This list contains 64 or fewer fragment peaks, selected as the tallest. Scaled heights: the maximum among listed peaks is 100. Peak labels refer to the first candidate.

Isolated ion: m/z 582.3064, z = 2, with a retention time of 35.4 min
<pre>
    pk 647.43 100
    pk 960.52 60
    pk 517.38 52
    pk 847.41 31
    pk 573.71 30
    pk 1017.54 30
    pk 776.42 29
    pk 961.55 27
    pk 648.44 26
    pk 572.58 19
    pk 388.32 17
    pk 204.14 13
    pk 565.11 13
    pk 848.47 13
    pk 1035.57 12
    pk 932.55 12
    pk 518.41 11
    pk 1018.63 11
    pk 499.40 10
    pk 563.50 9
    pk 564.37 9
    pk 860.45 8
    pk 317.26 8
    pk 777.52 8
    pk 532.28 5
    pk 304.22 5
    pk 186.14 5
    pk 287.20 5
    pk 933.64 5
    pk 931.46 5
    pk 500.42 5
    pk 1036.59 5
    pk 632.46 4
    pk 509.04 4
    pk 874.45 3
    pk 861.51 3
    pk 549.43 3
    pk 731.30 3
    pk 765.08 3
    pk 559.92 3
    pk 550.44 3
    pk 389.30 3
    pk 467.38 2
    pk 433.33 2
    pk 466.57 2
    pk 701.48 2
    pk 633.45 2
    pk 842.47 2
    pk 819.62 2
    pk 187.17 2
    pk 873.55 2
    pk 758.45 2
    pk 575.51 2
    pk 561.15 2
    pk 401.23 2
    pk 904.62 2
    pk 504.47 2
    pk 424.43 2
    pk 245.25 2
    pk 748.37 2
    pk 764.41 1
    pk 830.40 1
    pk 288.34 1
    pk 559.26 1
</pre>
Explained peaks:
  204.14 y2+ +GK
  317.26 y3+ +L
  388.32 y4+ +A
  517.38 y5+ +E
  632.46 y6+ +D
  731.30 y7+ +V
  860.45 y8+ +E
  509.04 y9++ +R
  304.22 b2+ +FR
  433.33 b3+ +E
  532.28 b4+ +V
  647.43 b5+ +D
  776.42 b6+ +E
  847.41 b7+ +A
  960.52 b8+ +L
  1017.54 b9+ +G
  186.14 y2-H2O+
  499.40 y5-H2O+
  842.47 y8-H2O+
  287.20 b2-NH3+
  932.55 a8+
  389.30 y4+ isotope
  500.42 y5-H2O+ isotope
  518.41 y5+ isotope
  633.45 y6+ isotope
  648.44 b5+ isotope
  777.52 b6+ isotope
  848.47 b7+ isotope
  861.51 y8+ isotope
  961.55 b8+ isotope
  1018.63 b9+ isotope
Best match: FREVDEALGK - 99%
Modifications: none
Molecular formula: C51H82N14O17
Intensity explained: 77%
Bonds covered: 9 of 9
Observed mass: 1162.598 Da
Residues the ladder does not order: none

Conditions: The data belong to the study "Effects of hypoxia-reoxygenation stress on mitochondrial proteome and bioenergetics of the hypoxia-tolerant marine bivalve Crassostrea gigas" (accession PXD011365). Source organism: Magallana gigas. Proteolytic enzyme: trypsin. MS/MS fragmentation: CID. Fragment masses are of low resolution, good to about 0.5 m/z.